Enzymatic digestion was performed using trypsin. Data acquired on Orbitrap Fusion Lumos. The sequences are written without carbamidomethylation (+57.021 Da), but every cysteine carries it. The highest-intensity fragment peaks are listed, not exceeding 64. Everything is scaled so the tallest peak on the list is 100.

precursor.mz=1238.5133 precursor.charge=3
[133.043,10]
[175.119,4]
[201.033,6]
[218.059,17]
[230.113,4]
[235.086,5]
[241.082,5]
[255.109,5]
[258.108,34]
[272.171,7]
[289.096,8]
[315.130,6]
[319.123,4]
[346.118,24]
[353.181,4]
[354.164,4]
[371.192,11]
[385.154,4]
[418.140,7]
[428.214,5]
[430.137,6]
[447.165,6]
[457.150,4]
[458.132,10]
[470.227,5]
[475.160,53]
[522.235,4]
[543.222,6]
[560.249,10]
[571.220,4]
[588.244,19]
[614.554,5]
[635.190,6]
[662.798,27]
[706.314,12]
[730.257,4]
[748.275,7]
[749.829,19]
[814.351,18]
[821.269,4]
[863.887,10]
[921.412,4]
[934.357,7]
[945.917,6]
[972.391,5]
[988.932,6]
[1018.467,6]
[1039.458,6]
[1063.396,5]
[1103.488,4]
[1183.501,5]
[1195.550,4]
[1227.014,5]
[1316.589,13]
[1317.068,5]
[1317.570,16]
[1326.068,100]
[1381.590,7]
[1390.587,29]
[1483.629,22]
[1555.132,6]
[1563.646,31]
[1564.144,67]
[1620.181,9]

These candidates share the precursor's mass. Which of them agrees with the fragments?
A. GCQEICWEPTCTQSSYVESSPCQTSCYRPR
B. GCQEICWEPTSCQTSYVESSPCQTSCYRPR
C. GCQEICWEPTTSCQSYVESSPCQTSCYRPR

Answer: B, GCQEICWEPTSCQTSYVESSPCQTSCYRPR.

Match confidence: almost certain, 99%
Annotated peaks:
133.043,imm(C(cam))
175.119,y1
218.059,b2
230.113,QT internal
258.108,QE internal
272.171,y2
289.096,CQ internal
346.118,b3
353.181,QEI-H2O internal
371.192,QEI internal
418.140,CQE internal
447.165,a4
457.150,b4-H2O
458.132,b4-NH3
470.227,y7++
475.160,b4
560.249,a5
571.220,b5-NH3
588.244,b5
662.798,y10++
706.314,y11++
748.275,b6
749.829,y12++
814.351,y13++
863.887,y14++
934.357,b7
988.932,y16++
1039.458,y17++
1063.396,b8
1103.488,y18++
1183.501,y19++
1227.014,y20++
1317.068,y22-H2O++
1326.068,y22++
1381.590,y23-H2O++
1390.587,y23++
1483.629,y24++
1555.132,y25-NH3++
1563.646,y25++
1564.144,y25++ M+1
1620.181,y26++